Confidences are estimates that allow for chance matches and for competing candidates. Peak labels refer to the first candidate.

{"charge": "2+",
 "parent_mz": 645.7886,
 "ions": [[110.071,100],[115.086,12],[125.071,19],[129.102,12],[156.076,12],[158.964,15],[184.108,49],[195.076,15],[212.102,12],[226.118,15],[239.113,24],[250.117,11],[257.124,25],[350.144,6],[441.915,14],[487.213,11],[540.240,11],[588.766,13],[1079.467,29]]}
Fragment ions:
110.071	Imm-H
184.108	a(2)
195.076	b(2)-NH3
212.102	b(2)
226.118	internal-PQ
239.113	y(2)-H2O
257.124	y(2)
487.213	y(4)
540.240	y(9)++
588.766	y(10)++
1079.467	y(9)
Best match: NPPQTEHTEHT [strong]
Modified residues: none | Elemental formula: C53H79N17O21 | Stretches of unproven order: P3-H7, T8-E9, H10-T11

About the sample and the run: The sample analysed here came from Rattus norvegicus. Sample details: method: nanoLC-MS/MS, data-dependent acquisition, label-free. The protein sample was treated with trypsin for digestion.